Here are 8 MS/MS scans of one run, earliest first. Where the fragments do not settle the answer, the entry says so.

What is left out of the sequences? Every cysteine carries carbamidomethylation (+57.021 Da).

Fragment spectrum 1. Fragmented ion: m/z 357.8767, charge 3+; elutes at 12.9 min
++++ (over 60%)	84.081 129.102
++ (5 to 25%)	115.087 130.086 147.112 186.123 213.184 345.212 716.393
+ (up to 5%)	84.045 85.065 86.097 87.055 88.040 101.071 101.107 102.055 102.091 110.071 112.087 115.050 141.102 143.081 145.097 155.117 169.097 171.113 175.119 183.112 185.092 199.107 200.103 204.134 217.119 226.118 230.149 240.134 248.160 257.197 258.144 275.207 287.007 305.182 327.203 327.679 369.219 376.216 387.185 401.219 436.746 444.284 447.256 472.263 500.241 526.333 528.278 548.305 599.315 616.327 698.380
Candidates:
#1 KAAGKGDVPTK: 0.99
Protein match: Large ribosomal subunit protein eL8 (RPL7A, P62424); Neutral mass: 1070.608 Da
Fragment ions:
84.081 immonium K-NH3
88.040 immonium D
101.107 a1
129.102 y1-H2O
130.086 y1-NH3
147.112 y1
183.112 b2-NH3
230.149 y2-H2O
248.160 y2
327.203 y3-H2O
345.212 y3
436.746 y9++
444.284 y4
472.263 y10++
616.327 y6

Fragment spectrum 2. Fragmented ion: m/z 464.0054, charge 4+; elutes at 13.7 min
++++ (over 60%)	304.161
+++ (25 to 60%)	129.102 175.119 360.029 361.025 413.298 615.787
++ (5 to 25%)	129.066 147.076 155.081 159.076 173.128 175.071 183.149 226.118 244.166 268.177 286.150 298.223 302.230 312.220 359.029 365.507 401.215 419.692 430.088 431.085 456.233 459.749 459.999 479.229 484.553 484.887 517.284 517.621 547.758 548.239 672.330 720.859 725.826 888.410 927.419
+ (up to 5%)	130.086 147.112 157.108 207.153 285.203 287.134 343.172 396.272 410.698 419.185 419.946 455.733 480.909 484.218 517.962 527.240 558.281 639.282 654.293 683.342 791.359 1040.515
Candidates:
#1 RKKPLGERPKDEDER: 0.99
Protein match: La-related protein 7 (LARP7, Q4G0J3); Neutral mass: 1851.992 Da
Fragment ions:
157.108 y1-H2O
175.119 y1
207.153 b3++
268.177 b2-NH3
285.203 b2
286.150 y2-H2O
287.134 y2-NH3
304.161 y2
312.220 b5++
343.172 internal GER
396.272 b3-NH3
413.298 b3
419.185 y3
459.749 prec-NH3++++
459.999 prec-NH3++++ M+1
480.909 y12+++
517.284 b13+++
517.621 b13+++ M+1
548.239 y4
615.787 y10++
672.330 y11++
720.859 y12++
791.359 y6
888.410 y7

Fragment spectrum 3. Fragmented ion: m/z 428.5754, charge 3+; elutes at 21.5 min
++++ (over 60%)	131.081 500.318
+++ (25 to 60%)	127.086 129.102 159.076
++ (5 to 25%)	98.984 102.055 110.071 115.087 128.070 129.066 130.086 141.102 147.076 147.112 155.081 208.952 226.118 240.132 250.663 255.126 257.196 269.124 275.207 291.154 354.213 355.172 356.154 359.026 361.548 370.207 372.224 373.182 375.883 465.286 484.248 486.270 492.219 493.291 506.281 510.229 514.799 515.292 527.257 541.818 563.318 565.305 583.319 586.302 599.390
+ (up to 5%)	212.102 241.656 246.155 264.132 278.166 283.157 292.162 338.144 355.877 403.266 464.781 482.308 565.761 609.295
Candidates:
#1 (+43.01)-SAPGGGSKVPQKK: 0.99
Protein match: Nucleophosmin (NPM1, P06748); Neutral mass: 1282.704 Da
Fragment ions:
129.102 y1-H2O
130.086 y1-NH3
147.112 y1
212.102 internal PGG
226.118 internal APG
250.663 y4++
257.196 y2-H2O
269.124 internal PGGG
275.207 y2
338.144 b4-H2O
354.213 internal PQK
356.154 b4
361.548 y11+++
372.224 internal GSKV
403.266 y3
464.781 y9++
482.308 y4-H2O
484.248 internal PGGGSK
493.291 y10++
500.318 y4
541.818 y11++
599.390 y5

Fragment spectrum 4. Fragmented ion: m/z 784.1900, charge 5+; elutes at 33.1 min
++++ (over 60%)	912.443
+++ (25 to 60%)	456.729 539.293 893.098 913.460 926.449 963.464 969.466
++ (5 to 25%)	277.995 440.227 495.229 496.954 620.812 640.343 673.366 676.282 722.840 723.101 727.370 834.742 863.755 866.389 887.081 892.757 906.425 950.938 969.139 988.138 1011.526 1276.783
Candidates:
#1 RGPEVTSQGVQTSSPACKQEKDDKEEKKDAAEQVR via the M+1 peak: 0.90
Protein match: Ataxin-2 (ATXN2, Q99700); Neutral mass: 3915.914 Da (M+1 peak)
Fragment ions:
440.227 b4
456.729 b9++
539.293 b5
620.812 b12++
640.343 b6
673.366 y6
727.370 b7
834.742 y21+++
863.755 y22+++
892.757 y23+++
893.098 y23+++ M+1
912.443 b9
926.449 y24+++
969.139 y25+++
969.466 y25+++ M+1
1011.526 b10

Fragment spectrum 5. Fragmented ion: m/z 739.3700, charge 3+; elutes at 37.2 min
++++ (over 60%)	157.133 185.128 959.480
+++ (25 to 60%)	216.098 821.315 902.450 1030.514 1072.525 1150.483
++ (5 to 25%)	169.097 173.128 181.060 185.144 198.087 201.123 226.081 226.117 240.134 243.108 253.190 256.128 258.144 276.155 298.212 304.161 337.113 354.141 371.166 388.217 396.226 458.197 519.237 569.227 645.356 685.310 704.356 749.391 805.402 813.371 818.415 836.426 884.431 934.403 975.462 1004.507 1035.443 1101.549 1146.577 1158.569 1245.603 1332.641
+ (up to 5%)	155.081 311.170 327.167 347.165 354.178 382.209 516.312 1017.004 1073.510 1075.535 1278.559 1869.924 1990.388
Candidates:
#1 LALSQNQQSSGAAGPTGKNEEK via the M+1 peak: 0.90
Protein match: Luc7-like protein 3 (LUC7L3, O95232); Neutral mass: 2215.088 Da (M+1 peak)
Fragment ions:
155.081 internal GP
157.133 a2
173.128 internal LS-CO
185.128 b2
198.087 internal SQ-H2O
201.123 internal LS
216.098 internal SQ
226.117 internal AGP
243.108 internal QN
256.128 internal GPT
258.144 y2-H2O
276.155 y2
298.212 b3
327.167 internal AGPT
371.166 internal QNQ
458.197 internal SQNQ
519.237 y4
704.356 y6
805.402 y7
902.450 y8
959.480 y9
1030.514 y10
1101.549 y11
1158.569 y12
1245.603 y13
1332.641 y14

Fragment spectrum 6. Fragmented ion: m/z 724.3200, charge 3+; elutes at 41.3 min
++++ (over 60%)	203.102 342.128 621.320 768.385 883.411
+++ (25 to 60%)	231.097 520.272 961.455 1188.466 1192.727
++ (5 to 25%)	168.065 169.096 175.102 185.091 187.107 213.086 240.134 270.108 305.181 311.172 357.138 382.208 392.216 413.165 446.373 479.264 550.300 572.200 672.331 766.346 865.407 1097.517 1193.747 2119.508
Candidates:
#1 TEGTAHSSNTSDVDFTGASSAK via the M+1 peak: 0.75
#2 TEGTAHSSN(+0.98)TSDVDFTGASSAK: 0.15
Either deamidation, or the instrument picked a heavier isotope.
Protein match: Metal-response element-binding transcription factor 2 (MTF2, Q9Y483); Neutral mass: 2169.938 Da (M+1 peak)
Fragment ions (best match):
203.102 a2
213.086 b2-H2O
231.097 b2
270.108 b3-H2O
305.181 y3
392.216 y4
520.272 y6
621.320 y7
768.385 y8
865.407 y9-H2O
883.411 y9
1097.517 y11
1188.466 b12

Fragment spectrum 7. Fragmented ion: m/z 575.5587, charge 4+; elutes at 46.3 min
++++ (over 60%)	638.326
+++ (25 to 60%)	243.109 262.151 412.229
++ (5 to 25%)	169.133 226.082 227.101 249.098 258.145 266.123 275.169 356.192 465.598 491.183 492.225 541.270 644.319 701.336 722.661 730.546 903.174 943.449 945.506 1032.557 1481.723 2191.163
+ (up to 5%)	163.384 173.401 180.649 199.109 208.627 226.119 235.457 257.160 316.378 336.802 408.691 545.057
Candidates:
#1 NQLNKETDPVKSPPLPEHQK: 0.90
Protein match: Chromosome alignment-maintaining phosphoprotein 1 (CHAMP1, Q96JM3); Neutral mass: 2298.206 Da
Fragment ions:
199.109 internal PE-CO
226.082 b2-NH3
227.101 internal PE
243.109 b2
257.160 y2-H2O
258.145 y2-NH3
266.123 internal HQ
275.169 y2
356.192 b3
412.229 y3
541.270 y4
638.326 y5
943.449 b8
945.506 y8
1032.557 y9

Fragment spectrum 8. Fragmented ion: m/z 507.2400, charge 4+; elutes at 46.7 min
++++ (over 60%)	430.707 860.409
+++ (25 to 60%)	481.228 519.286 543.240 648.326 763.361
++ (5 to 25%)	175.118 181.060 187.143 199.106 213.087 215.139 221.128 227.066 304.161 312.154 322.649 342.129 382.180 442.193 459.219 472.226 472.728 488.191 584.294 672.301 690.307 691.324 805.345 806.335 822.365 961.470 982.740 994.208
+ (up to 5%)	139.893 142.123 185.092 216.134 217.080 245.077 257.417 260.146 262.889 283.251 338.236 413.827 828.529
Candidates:
#1 EDSKTFDQLTPDESKER via the M+1 peak: 0.90
Protein match: Reticulocalbin-1 (RCN1, Q15293); Neutral mass: 2024.931 Da (M+1 peak)
Fragment ions:
175.118 y1
185.092 internal PD-CO
187.143 internal LT-CO
199.106 internal TP
213.087 internal PD
215.139 internal LT
216.134 internal SK
217.080 a2
227.066 b2-H2O
245.077 b2
260.146 y4++
304.161 y2
342.129 internal PDE
382.180 y6++
430.707 y7++
442.193 b4-H2O
472.226 y8-H2O++
472.728 y8-NH3++
481.228 y8++
519.286 y4
543.240 b5-H2O
648.326 y5
690.307 b6-H2O
763.361 y6
805.345 b7-H2O
860.409 y7
961.470 y8

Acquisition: Sample from Homo sapiens. Proteolysis was carried out with trypsin. Tandem mass spectra were obtained by HCD.